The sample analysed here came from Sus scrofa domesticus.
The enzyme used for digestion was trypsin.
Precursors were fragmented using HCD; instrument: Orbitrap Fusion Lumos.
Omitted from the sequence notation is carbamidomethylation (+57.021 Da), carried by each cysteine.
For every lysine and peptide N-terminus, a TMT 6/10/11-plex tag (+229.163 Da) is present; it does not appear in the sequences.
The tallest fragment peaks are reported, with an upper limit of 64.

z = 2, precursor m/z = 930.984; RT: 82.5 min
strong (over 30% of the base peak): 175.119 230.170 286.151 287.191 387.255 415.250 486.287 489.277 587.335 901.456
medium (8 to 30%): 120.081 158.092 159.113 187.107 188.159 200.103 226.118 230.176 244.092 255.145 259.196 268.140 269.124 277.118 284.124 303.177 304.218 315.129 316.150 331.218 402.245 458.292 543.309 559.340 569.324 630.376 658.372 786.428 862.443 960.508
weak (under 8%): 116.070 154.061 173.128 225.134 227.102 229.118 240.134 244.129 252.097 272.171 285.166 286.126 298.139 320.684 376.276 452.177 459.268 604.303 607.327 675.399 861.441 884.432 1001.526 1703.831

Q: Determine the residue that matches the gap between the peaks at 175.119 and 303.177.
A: The separation is 128.058, consistent with glutamine (Q) at residue mass 128.059.

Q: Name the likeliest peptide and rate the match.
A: GQATAQDVGSLDSVQR (prob. 99%)

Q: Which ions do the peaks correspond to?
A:
158.092 y1-NH3
159.113 internal SV-CO
175.119 y1
187.107 internal SV
200.103 internal QA
226.118 internal ATA-H2O
229.118 internal LD
230.170 cleaved tag
244.092 internal QD
244.129 internal ATA
259.196 a1
285.166 y2-H2O
286.151 y2-NH3
287.191 b1
298.139 internal SLD-H2O
303.177 y2
315.129 internal AQD
316.150 internal SLD
387.255 a2
402.245 y3
415.250 b2
458.292 a3
486.287 b3
489.277 y4
559.340 a4
569.324 b4-H2O
587.335 b4
604.303 y5
630.376 a5
658.372 b5
786.428 b6
861.441 y8
884.432 b7-NH3
901.456 b7
960.508 y9